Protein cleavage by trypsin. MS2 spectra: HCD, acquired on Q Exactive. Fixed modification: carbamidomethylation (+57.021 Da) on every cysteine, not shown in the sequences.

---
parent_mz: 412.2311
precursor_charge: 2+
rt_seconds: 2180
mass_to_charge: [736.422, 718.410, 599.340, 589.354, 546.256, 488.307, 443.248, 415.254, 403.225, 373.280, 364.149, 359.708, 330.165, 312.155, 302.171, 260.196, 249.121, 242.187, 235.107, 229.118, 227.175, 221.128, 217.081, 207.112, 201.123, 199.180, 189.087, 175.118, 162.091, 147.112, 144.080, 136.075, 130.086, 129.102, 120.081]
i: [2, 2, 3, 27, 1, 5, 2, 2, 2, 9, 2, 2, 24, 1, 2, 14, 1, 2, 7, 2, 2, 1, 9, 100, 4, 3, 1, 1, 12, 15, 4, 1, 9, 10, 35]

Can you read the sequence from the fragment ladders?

A neutral mass of 822.448 Da follows from the precursor at m/z 412.2311 with charge 2+.

y ladder, read from the C-terminal end, beginning with water plus a proton (19.018):
y1 147.112: +128.094 = K
y2 260.196: +113.084 = L/I
y3 373.280: +113.084 = L/I
y4 488.307: +115.027 = D
y5 589.354: +101.047 = T
y6 736.422: +147.068 = F
The whole peptide (MH+) lies 87.03 above the last y ion, matching S

The peptide comes out as SFTDLLK, calculated mass 822.449 Da. The steps do not tell L from I, so the letters chosen there are not shown by the ladders.

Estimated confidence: 99%
Ion assignments: 120.08 -> F immonium | 129.10 -> y1-H2O | 130.09 -> y1-NH3 | 147.11 -> y1 | 189.09 -> TD-CO internal | 199.18 -> LL-CO internal | 201.12 -> DL-CO internal | 207.11 -> a2 | 217.08 -> TD internal | 221.13 -> FT-CO internal | 227.18 -> LL internal | 229.12 -> DL internal | 235.11 -> b2 | 242.19 -> y2-H2O | 249.12 -> FT internal | 260.20 -> y2 | 312.16 -> TDL-H2O internal | 330.17 -> TDL internal | 359.71 -> y6-H2O^2 | 364.15 -> FTD internal | 373.28 -> y3 | 403.23 -> precursor-H2O^2 | 443.25 -> TDLL internal | 488.31 -> y4 | 546.26 -> b5-H2O | 589.35 -> y5 | 718.41 -> y6-H2O | 736.42 -> y6